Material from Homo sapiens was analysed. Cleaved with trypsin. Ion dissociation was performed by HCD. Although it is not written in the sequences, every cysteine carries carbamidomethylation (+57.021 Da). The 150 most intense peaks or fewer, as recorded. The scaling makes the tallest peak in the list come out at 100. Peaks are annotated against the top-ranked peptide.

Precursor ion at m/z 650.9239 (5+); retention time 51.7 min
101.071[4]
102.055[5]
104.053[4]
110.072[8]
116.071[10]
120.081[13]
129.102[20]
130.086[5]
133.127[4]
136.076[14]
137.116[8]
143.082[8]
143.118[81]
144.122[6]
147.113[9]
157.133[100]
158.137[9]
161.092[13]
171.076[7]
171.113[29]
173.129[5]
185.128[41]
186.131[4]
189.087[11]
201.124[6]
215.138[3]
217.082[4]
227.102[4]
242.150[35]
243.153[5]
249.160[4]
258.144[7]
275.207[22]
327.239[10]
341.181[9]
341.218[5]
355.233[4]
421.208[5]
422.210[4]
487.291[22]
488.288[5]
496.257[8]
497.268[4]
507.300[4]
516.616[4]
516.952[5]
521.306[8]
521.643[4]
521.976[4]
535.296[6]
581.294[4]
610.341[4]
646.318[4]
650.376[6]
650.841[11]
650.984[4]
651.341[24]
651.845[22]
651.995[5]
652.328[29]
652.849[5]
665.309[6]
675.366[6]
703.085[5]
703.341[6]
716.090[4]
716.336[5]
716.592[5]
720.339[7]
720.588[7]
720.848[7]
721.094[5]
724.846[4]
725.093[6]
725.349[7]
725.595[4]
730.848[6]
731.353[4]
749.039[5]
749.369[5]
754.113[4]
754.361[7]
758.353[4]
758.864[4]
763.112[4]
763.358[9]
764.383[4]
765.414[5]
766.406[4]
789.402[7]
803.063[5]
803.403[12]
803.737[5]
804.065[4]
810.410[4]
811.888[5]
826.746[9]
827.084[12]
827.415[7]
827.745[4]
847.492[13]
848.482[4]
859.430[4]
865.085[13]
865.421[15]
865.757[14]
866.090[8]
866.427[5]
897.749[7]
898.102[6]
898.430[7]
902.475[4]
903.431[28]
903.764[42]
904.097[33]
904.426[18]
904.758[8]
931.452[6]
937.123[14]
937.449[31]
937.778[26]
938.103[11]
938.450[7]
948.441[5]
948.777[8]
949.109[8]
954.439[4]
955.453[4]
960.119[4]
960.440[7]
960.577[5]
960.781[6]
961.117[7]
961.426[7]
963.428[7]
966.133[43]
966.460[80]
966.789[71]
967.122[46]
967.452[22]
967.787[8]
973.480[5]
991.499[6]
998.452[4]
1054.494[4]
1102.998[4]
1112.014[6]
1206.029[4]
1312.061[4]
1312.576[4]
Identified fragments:
147.113	y1
275.207	y2
487.291	y4
675.366	y6
789.402	y7
730.848	y12^2+
803.063	y19^3+
826.746	y20^3+
865.085	y21^3+
903.431	y22^3+
937.123	y23^3+
966.133	y24^3+
185.128	b2
242.150	b3
355.233	b4
859.430	b22^3+
954.439	b25^3+
129.102	y1-18
130.086	y1-17
758.864	b14-18^2+
157.133	a2
327.239	a4
143.118	internal LG-28
161.092	internal ST-28
171.076	internal ST-18
171.113	internal LG
173.129	internal LS-28
189.087	internal ST
201.124	internal LS
217.082	internal TD
258.144	internal GLS
341.181	internal PDK
101.071	imm. Q
102.055	imm. E
110.072	imm. H
136.076	imm. Y
144.122	internal LG-28 iso1
158.137	a2 iso1
186.131	b2 iso1
243.153	b3 iso1
731.353	y12^2+ iso1
803.403	y19^3+ iso1
803.737	y19^3+ iso2
804.065	y19^3+ iso3
827.084	y20^3+ iso1
827.415	y20^3+ iso2
827.745	y20^3+ iso3
865.421	y21^3+ iso1
865.757	y21^3+ iso2
866.090	y21^3+ iso3
903.764	y22^3+ iso1
904.097	y22^3+ iso2
904.426	y22^3+ iso3
937.449	y23^3+ iso1
937.778	y23^3+ iso2
966.460	y24^3+ iso1
966.789	y24^3+ iso2
967.122	y24^3+ iso3
Candidate sequences:
- ALGLSTDDAYEELRQKHEYELNSTPDKK - 99%
Formula: C140H220N38O51
Precursor error: +1.3 ppm
Protein: Protein TASOR (TASOR, Q9UK61)
Residues: 796-823
Protein's organism: Homo sapiens
Observed mass: 3249.583 Da
Stretches of unproven order: A1-L2, Y10-K16, H17-L21, S23-T24